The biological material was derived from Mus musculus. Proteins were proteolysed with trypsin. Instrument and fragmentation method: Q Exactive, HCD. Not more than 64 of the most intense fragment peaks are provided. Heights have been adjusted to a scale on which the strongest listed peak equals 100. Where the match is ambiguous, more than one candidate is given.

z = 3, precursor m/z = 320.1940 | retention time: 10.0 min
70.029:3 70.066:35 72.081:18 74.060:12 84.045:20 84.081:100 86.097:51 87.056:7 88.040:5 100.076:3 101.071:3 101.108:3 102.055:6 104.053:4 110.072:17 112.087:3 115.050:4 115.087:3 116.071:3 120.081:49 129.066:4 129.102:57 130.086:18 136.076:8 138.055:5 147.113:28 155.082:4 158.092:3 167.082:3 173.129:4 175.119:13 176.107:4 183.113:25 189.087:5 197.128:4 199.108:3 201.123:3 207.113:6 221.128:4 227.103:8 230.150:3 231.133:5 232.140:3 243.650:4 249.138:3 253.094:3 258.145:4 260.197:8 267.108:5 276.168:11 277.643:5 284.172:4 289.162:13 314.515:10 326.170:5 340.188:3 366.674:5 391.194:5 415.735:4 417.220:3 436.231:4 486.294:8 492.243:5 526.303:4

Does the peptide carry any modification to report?
No modification to report.

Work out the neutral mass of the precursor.
(m/z − 1.00728) × 3 = 957.560 Da.

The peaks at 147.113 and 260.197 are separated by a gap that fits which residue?
The two peaks differ by 113.084; this matches leucine or isoleucine (L/I), residue mass 113.084.

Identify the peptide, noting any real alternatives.
KDTKPELK
P(correct): 95%
Not ruled out: nothing close

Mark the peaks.
147.11 [y1], 74.06 [y1²⁺], 260.20 [y2], 486.29 [y4], 243.65 [y4²⁺], 415.74 [y7²⁺], 129.10 [y1-H2O], 130.09 [y1-NH3], 227.10 [b2-NH3], 101.11 [a1], 314.52 [precursor-NH3³⁺], 340.19 [internal-PEL], 70.07 [immonium P], 84.05 [immonium E-H2O], 84.08 [immonium K-NH3], 86.10 [immonium L/I], 88.04 [immonium D], 102.06 [immonium E]

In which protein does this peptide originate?
Microtubule-associated protein 1A (Map1a, Q9QYR6), residues 450 to 457.

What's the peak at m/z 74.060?
It is y1²⁺ at m/z 74.060: the last residue (K), charge 2+.